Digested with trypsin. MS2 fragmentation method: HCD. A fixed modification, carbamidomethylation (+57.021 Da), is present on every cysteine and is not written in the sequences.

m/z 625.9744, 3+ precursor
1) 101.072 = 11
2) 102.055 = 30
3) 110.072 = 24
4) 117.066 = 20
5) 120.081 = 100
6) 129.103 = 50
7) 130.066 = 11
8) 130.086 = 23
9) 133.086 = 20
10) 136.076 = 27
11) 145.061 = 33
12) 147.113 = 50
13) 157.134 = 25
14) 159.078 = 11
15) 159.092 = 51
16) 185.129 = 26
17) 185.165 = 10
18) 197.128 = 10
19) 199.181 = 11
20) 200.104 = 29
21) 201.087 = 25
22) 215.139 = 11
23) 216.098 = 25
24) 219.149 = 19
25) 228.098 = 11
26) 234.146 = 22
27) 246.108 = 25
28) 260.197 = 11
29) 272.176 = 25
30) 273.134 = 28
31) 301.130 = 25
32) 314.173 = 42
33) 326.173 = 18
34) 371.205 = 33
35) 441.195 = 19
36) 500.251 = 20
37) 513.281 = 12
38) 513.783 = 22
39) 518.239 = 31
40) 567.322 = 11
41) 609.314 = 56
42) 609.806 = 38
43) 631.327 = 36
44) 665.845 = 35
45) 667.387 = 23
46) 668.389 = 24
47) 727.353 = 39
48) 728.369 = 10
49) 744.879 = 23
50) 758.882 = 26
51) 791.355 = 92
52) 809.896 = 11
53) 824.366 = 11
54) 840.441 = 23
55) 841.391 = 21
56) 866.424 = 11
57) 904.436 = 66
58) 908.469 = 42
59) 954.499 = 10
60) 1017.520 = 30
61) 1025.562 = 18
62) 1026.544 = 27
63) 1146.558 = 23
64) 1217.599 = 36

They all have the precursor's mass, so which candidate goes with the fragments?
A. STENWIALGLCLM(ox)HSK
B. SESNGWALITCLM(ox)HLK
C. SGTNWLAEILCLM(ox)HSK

C, namely SGTNWLAEILCLM(ox)HSK. Matched b and y ions per candidate: 7 for A, 2 for B and 16 for C.

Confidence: very strong, 99%
Assigned peaks:
immonium E 102.06
immonium H 110.07
a2+ 117.07
y1-H2O+ 129.10
y1-NH3+ 130.09
b2+ 145.06
y1+ 147.11
int. LA-CO 157.13
int. GT 159.08
immonium W 159.09
int. LA 185.13
int. AE 201.09
int. TN 216.10
b3-H2O+ 228.10
y2+ 234.15
b3+ 246.11
int. NW-CO 273.13
int. NW 301.13
int. LAE 314.17
y3+ 371.21
y8-H2O++ 500.25
y4+ 518.24
y5-CH4SO+ 567.32
y10++ 609.31
y5+ 631.33
y11++ 665.85
y6-CH4SO+ 727.35
y12++ 758.88
y6+ 791.36
y7-CH4SO+ 840.44
b8-H2O+ 841.39
y14++ 866.42
y7+ 904.44
y8+ 1017.52
y9+ 1146.56
y10+ 1217.60